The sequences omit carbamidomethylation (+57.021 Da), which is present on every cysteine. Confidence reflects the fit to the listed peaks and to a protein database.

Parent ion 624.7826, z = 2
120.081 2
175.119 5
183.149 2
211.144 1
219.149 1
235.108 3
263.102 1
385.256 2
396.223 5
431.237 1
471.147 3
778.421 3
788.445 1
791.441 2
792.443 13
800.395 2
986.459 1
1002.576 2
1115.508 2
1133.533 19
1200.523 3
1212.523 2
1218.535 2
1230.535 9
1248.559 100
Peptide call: DFADSFLGAQR + a sodium ion in place of a proton (+21.982 Da) (site open) 90%
Observed mass: 1247.551 Da
Annotation:
175.119,y1+
431.237,y4+
778.421,y7+
986.459,y9+
1133.533,y10+
263.102,b2+
471.147,b4+
235.108,a2+
1248.559,precursor+
120.081,F immonium

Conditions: Organism: Arabidopsis thaliana. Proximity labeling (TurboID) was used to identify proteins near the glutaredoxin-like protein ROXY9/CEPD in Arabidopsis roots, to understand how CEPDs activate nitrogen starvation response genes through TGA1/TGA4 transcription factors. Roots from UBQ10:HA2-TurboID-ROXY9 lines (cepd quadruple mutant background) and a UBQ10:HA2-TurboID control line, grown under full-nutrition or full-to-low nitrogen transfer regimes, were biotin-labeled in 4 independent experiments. Conditions of this sample: strain: Col-0; material: root; treatment: biotin 150 µM, 1 h; extract: streptavidin pull-down of biotinylated proteins. Enzyme used for proteolysis: trypsin. Instrument used: Q Exactive HF. Fragment m/z values are singly charged equivalents where a charge could be assigned, and as recorded otherwise.